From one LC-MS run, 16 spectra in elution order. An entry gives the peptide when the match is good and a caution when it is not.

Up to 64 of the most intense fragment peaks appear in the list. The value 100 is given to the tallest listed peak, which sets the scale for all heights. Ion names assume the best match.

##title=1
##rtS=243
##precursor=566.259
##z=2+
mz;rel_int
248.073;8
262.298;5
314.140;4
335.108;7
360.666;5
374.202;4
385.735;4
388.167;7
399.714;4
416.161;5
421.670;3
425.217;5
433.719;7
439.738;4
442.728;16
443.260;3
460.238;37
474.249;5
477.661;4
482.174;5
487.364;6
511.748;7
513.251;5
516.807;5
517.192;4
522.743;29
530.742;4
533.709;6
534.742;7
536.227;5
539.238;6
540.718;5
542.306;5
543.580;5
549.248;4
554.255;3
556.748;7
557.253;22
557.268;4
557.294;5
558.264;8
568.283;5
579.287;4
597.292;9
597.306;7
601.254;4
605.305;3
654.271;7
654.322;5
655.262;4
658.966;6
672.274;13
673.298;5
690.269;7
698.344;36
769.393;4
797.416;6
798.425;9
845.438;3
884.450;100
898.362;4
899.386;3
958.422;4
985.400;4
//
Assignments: y4 at 460.238, y5 at 597.292, y6 at 698.344, y7 at 797.416, y8 at 884.450, y8(2+) at 442.728, y9(2+) at 522.743, b2 at 248.073, b3 at 335.108, b6 at 672.274, b8 at 898.362, b9 at 985.400, y5-18 at 579.287, y8-18(2+) at 433.719, b4-18 at 416.161, b6-18 at 654.271, precursor-18(2+) at 557.253, int. SVTH at 425.217
Potential peptides:
1) SC(+57.02)SVTHPESK (0.99)
Explained intensity: 58% | Neutral mass: 1130.503 Da

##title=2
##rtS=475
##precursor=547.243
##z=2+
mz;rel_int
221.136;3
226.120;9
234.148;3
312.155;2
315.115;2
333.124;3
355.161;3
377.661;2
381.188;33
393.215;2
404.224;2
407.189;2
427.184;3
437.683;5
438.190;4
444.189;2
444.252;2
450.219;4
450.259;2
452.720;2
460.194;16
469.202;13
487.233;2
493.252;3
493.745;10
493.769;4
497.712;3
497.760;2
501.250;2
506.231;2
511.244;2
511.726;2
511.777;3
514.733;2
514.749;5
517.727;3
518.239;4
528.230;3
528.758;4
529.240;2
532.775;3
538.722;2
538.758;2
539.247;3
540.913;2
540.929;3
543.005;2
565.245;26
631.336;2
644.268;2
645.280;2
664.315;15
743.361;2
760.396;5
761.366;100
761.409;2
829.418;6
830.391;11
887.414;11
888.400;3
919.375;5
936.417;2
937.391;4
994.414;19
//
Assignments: none made
Potential peptides: unknown
Neutral mass: 1092.471 Da

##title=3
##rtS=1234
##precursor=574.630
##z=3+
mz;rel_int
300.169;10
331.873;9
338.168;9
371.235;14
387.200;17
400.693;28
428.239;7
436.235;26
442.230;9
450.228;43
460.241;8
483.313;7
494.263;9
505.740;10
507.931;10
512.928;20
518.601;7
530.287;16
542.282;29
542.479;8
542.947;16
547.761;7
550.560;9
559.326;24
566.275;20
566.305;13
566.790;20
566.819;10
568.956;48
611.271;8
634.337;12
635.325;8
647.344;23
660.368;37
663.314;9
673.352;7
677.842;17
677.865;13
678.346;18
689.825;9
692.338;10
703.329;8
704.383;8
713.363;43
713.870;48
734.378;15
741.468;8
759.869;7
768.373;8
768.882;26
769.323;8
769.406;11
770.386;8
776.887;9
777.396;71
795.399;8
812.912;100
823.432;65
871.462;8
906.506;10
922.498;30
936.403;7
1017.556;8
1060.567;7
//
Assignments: y5 at 559.326, y6 at 660.368, y7 at 823.432, y8 at 922.498, y9(2+) at 530.287, y11(2+) at 634.337, y12(2+) at 677.842, y13(2+) at 713.363, y14(2+) at 777.396, y14(3+) at 518.601, y15(2+) at 812.912, b7 at 663.314, b8(2+) at 400.693, b9(2+) at 450.228, y14-17(2+) at 768.882, a7 at 635.325, precursor-17(3+) at 568.956, y12(2+)+i at 678.346, y13(2+)+i at 713.870
Potential peptides:
1) PAQASHAHVYTVDLGR (0.99)
Explained intensity: 56% | Neutral mass: 1720.868 Da

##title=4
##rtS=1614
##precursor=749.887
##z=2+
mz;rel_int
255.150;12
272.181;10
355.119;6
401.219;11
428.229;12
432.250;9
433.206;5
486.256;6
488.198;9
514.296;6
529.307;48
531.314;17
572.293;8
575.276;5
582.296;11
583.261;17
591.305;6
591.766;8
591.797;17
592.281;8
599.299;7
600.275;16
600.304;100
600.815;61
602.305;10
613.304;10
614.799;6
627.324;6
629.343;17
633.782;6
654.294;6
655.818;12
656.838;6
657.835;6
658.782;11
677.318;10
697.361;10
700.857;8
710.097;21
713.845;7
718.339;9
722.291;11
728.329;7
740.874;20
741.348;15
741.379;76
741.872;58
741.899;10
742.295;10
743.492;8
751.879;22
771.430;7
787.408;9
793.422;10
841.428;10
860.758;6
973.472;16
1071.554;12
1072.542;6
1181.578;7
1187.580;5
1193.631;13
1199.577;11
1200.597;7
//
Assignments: y3 at 432.250, y4 at 529.307, y6 at 771.430, y9 at 1071.554, y10(2+) at 600.304, y11(2+) at 656.838, b3 at 428.229, b5 at 600.275, b6 at 728.329, y10-18 at 1181.578, y10-18(2+) at 591.305, y10-17(2+) at 591.797, b5-17 at 583.261, precursor-18(2+) at 740.874, precursor-17(2+) at 741.379
Potential peptides:
1) WLQGN(+0.98)QELPREK (0.55)
2) WLQGNQ(+0.98)ELPREK (0.40)
Same sequence; the site is what is uncertain.
Neutral mass: 1497.759 Da

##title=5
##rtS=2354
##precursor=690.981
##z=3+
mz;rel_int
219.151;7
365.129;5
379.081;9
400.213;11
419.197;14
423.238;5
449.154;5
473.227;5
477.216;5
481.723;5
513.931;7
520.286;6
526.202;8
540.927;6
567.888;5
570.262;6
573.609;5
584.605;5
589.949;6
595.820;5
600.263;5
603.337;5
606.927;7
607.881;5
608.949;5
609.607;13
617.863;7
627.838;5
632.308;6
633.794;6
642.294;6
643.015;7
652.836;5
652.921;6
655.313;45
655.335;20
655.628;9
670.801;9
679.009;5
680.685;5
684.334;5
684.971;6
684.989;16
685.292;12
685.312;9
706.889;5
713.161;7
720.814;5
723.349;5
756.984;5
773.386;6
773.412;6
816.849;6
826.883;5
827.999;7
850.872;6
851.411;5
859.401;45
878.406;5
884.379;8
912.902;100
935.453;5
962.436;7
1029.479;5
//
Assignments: y3 at 423.238, y4 at 520.286, y14(2+) at 826.883, y15(2+) at 884.379, y16(2+) at 912.902, y17(2+) at 962.436, b4 at 419.197, b7 at 632.308, b9 at 935.453, a2 at 219.151, precursor-18(3+) at 684.989, precursor-17(3+) at 685.312
Potential peptides:
1) FVGDGGVRM(+15.99)P(+15.99)EDC(+57.02)VPTFR (0.30)
Neutral mass: 2069.921 Da

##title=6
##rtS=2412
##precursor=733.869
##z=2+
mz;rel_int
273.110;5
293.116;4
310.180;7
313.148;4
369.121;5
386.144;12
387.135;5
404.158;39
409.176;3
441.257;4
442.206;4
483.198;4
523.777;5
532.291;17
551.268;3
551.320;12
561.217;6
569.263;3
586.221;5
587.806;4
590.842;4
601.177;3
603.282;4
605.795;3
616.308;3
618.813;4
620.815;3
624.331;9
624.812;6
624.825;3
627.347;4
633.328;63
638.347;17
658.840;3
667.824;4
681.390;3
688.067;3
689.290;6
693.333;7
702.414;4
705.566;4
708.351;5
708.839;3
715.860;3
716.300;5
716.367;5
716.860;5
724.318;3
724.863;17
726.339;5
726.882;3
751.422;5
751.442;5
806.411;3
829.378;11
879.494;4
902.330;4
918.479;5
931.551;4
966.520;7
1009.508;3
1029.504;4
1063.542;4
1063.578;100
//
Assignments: y2 at 310.180, y4 at 551.320, y5 at 638.347, y6 at 751.442, y7 at 879.494, y8 at 966.520, y9 at 1063.578, y9(2+) at 532.291, y10(2+) at 633.328, b3 at 404.158, b6 at 716.300, b7 at 829.378, b9 at 1029.504, y9-17(2+) at 523.777, y10-18(2+) at 624.331, y10-17(2+) at 624.812, b3-18 at 386.144, b3-17 at 387.135, b4-18 at 483.198, precursor-18(2+) at 724.863
Potential peptides:
1) NSW(+15.99)PSQISLQYK (0.75)
Neutral mass: 1465.723 Da

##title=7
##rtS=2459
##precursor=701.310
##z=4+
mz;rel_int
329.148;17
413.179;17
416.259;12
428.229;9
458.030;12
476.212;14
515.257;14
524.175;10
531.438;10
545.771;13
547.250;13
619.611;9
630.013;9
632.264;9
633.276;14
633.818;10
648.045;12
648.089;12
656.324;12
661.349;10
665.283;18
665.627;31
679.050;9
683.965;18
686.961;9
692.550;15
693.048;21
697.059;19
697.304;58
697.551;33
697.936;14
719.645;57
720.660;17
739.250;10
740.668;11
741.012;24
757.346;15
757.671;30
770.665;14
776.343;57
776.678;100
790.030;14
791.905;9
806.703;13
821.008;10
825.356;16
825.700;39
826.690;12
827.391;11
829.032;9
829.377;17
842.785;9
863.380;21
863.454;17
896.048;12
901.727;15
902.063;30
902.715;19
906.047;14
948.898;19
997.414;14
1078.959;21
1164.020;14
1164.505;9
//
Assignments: none made
Potential peptides: no confident match
Neutral mass: 2801.211 Da

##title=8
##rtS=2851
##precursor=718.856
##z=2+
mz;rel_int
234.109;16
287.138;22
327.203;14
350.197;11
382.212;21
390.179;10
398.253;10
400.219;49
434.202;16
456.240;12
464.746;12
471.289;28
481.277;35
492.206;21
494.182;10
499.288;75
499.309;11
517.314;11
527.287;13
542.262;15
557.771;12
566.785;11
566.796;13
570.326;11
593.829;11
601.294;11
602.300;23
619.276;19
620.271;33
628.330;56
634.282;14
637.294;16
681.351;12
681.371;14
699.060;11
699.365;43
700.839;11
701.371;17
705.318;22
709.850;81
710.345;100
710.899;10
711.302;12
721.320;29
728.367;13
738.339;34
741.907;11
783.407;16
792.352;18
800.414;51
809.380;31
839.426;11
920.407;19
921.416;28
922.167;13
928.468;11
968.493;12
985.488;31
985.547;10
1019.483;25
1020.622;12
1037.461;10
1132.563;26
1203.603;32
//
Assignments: y2 at 234.109, y7 at 637.294, y8 at 738.339, y9 at 809.380, b4 at 287.138, b5 at 400.219, b6 at 499.288, b7 at 628.330, b8 at 699.365, b9 at 800.414, b11 at 928.468, b12 at 985.488, b13 at 1132.563, b14 at 1203.603, y4-18 at 434.202, y5-17 at 492.206, y7-18 at 619.276, y7-17 at 620.271, y8-17 at 721.320, y9-17 at 792.352, y10-18 at 920.407, y11-18 at 1019.483, b5-18 at 382.212, b6-18 at 481.277, b8-18 at 681.351, b10-18 at 839.426, a6 at 471.289, precursor-18(2+) at 709.850, precursor-17(2+) at 710.345, int. GGLV at 327.203, int. GFAN at 390.179
Potential peptides:
1) TAGGLVEATGAGFANT (0.99)
Explained intensity: 69% | Neutral mass: 1435.697 Da

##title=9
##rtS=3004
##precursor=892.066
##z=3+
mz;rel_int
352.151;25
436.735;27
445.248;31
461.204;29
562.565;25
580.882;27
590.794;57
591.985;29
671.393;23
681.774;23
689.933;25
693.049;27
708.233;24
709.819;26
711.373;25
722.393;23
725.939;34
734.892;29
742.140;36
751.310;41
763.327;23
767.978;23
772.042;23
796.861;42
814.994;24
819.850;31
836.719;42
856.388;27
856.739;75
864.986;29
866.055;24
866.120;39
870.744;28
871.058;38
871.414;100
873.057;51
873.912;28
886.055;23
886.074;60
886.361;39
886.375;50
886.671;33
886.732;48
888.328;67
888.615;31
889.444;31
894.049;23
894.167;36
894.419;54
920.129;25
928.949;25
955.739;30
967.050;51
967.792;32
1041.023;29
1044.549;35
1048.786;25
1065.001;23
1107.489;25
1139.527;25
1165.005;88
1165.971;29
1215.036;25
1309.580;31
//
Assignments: none made
Potential peptides: unassigned
Neutral mass: 2673.176 Da

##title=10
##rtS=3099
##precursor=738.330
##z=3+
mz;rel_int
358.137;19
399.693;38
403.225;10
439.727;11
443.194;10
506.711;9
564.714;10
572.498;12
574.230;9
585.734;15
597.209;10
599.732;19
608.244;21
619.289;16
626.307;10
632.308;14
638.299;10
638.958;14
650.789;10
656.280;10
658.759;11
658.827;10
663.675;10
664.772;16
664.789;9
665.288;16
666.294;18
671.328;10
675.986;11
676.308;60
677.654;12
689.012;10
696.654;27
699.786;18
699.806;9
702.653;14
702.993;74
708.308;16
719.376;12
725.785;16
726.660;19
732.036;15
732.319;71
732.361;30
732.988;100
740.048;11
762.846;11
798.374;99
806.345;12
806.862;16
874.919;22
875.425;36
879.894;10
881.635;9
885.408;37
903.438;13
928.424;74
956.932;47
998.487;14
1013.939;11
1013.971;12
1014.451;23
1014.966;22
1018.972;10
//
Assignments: none made
Potential peptides: unknown
Neutral mass: 2211.968 Da

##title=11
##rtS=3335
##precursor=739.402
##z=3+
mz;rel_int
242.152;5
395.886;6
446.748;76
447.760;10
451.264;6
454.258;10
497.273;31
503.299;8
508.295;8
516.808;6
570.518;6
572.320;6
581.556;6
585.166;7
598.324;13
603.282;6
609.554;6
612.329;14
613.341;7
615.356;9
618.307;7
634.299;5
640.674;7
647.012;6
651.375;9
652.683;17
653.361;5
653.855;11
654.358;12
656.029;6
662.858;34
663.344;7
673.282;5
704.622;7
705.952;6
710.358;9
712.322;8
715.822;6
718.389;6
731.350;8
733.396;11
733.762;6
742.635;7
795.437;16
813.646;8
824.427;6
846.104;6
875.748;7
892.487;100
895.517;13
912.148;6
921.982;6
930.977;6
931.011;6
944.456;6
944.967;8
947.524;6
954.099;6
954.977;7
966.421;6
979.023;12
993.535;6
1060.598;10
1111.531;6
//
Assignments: y3 at 451.264, y5 at 651.375, y7 at 795.437, y8 at 892.487, y8(2+) at 446.748, y9 at 993.535, y9(2+) at 497.273, y16(2+) at 921.982, y17(3+) at 652.683, b6 at 718.389, b8 at 947.524, b9 at 1060.598, b10(2+) at 612.329, b11(2+) at 662.858, b11-18(2+) at 653.855, b11-17(2+) at 654.358, b17-18(2+) at 931.011, precursor-18(3+) at 733.396, int. IQ at 242.152
Potential peptides:
1) LFIQTDKTIYTPGSTVLYR (0.99)
Explained intensity: 54% | Neutral mass: 2215.184 Da

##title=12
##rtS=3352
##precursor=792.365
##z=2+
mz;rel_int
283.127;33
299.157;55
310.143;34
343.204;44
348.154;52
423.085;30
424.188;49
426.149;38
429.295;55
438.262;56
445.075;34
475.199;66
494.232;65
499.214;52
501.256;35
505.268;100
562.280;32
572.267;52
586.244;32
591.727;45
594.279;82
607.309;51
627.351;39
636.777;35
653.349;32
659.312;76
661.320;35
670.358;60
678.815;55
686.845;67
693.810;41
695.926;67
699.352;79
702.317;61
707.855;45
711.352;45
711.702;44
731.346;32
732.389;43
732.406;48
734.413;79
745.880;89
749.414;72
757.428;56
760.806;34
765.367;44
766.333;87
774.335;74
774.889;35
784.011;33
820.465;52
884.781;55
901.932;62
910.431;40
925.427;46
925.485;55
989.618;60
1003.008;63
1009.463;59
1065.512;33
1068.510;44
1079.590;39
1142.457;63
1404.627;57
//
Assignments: y2 at 283.127, y4 at 494.232, b4 at 505.268, b6 at 732.389
Potential peptides:
1) LLDYLNQDDPNTY (0.70)
Neutral mass: 1582.715 Da

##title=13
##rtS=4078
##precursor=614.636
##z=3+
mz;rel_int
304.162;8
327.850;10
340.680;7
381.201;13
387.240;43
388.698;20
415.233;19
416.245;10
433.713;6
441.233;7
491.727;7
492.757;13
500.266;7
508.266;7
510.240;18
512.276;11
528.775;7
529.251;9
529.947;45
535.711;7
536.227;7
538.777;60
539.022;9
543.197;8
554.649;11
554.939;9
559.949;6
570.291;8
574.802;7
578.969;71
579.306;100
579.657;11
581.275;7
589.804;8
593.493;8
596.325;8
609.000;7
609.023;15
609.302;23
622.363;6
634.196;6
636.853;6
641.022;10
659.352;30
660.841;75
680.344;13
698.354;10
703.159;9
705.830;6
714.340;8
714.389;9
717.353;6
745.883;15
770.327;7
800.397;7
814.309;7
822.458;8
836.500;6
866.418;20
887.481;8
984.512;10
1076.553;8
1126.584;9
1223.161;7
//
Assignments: none made
Potential peptides: not identified
Neutral mass: 1840.886 Da

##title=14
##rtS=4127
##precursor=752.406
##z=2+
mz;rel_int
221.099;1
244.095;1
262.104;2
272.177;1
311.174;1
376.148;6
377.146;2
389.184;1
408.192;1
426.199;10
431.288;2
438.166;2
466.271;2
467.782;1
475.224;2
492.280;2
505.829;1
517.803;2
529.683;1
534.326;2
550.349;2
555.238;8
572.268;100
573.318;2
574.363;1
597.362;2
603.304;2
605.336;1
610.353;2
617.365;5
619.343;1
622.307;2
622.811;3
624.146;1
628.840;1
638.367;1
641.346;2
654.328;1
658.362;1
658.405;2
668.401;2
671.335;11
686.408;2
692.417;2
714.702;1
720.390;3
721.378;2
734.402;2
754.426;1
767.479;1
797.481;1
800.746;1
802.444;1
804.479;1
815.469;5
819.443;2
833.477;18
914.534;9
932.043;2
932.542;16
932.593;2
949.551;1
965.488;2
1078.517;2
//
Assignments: y2 at 262.104, y3 at 376.148, y5 at 572.268, y6 at 671.335, b7 at 686.408, b8 at 833.477, b9 at 932.542, y2-18 at 244.095, y5-17 at 555.238, b6-18 at 597.362, b7-18 at 668.401, b8-18 at 815.469, b9-18 at 914.534, int. PVN at 311.174, int. PVND at 426.199
Potential peptides:
1) IVTLTSAFVPVNDQ (0.90)
Explained intensity: 70% | Neutral mass: 1502.797 Da

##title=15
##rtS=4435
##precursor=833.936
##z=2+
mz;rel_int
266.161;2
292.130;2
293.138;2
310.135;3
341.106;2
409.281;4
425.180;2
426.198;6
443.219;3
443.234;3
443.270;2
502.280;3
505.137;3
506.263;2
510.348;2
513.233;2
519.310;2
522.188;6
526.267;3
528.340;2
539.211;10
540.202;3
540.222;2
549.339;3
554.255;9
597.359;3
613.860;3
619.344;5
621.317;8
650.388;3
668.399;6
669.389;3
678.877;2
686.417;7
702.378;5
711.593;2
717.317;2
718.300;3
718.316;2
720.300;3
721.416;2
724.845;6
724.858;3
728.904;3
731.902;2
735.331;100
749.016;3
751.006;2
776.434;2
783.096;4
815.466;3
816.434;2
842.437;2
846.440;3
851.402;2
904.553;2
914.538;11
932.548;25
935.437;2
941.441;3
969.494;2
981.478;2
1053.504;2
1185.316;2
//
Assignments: y2 at 310.135, y4 at 539.211, y6 at 735.331, y8 at 981.478, b5 at 528.340, b7 at 686.417, b9 at 932.548, y2-18 at 292.130, y4-17 at 522.188, y6-18 at 717.317, y6-17 at 718.300, b4-18 at 409.281, b6-18 at 597.359, b7-18 at 668.399, b8-18 at 815.466, b9-18 at 914.538, a9 at 904.553, int. PVND at 426.198, int. FVPV at 443.270, int. PVNDQ at 554.255
Potential peptides:
1) IVTLTSAFVPVNDQY (0.90)
Explained intensity: 63% | Neutral mass: 1665.857 Da

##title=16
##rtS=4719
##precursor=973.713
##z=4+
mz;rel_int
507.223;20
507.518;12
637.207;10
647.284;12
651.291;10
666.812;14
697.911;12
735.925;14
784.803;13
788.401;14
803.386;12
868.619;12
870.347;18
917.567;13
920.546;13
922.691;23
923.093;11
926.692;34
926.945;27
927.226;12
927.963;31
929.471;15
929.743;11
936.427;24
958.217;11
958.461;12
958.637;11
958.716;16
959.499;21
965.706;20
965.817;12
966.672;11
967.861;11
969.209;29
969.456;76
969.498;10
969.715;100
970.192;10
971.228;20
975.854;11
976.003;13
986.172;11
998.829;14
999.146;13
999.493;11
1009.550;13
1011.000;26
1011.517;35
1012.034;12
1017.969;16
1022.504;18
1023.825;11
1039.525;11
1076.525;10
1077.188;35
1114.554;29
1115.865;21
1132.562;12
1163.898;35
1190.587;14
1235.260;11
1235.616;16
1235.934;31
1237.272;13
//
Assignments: none made
Potential peptides: no reliable match
Neutral mass: 3890.823 Da

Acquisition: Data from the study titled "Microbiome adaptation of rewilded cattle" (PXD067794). Taxonomy: Bos taurus. The study examines the gut microbiome of a herd of rewilded cattle foraging on forest plants, grasses and seaweeds, using metagenomics, metaproteomics and plant DNA sequencing. Faecal samples from one collection period were analysed by metaproteomics to see which forages are digested and how microbial functions look. Microbial cells washed off faeces with tert-butanol/Tween buffer, bead-beaten in SDS lysis buffer, cleaned by SDS-PAGE, in-gel trypsin digestion; nano-LC-MS/MS on a timsTOF Pro. Sample details: material: feces; setting: rewilded free-ranging herd, forest and coastal foraging; extract: microbial cell protein, in-gel tryptic digest. The proteins had been digested by trypsin. Spectra from timsTOF Pro.